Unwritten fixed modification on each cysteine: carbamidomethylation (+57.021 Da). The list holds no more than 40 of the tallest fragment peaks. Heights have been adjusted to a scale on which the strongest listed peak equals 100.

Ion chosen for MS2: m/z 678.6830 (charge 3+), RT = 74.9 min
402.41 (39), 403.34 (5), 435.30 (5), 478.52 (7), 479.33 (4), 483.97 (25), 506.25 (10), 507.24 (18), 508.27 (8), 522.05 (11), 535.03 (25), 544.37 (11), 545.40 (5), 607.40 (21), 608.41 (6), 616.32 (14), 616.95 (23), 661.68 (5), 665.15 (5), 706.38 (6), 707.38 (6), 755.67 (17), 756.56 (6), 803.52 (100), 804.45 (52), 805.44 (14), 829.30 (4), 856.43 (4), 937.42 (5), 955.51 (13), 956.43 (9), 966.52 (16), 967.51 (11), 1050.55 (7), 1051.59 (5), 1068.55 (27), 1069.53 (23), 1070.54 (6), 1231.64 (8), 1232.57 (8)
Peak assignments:
* 435.30 = y3 +EMR
* 506.25 = y4 +A
* 607.40 = y5 +T
* 706.38 = y6 +V
* 803.52 = y7 +P
* 402.41 = y7++
* 966.52 = y8 +Y
* 483.97 = y8++
* 755.67 = y13++
* 856.43 = b7
* 955.51 = b8 +V
* 478.52 = b8++
* 1068.55 = b9 +L
* 535.03 = b9++
* 1231.64 = b10 +Y
* 507.24 = b4-H2O
* 937.42 = b8-H2O
* 1050.55 = b9-H2O
* 616.32 = b10++ or y11-H2O++
* 608.41 = y5 M+1
* 804.45 = y7 M+1
* 956.43 = b8 M+1
* 967.51 = y8 M+1
* 1051.59 = b9-H2O M+1
* 1069.53 = b9 M+1
Possible identities: {"ETFFYPAVLYPVTAEMR": "99%"}
Modifications: none; Chemical formula: C97H140N20O26S; Calculated monoisotopic mass: 2032.9968 Da; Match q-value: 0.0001; Order taken from the database: E1-F4, Y5-A7, E15-R17

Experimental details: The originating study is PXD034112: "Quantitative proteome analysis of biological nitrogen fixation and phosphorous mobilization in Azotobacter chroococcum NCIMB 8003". Conditions of this sample: organism: Azotobacter chroococcum; strain: NCIMB 8003; material: cells. Digested with trypsin. Fragmentation was carried out by CID, with Orbitrap Fusion as the instrument. Fragment masses are of low resolution, good to about 0.5 m/z.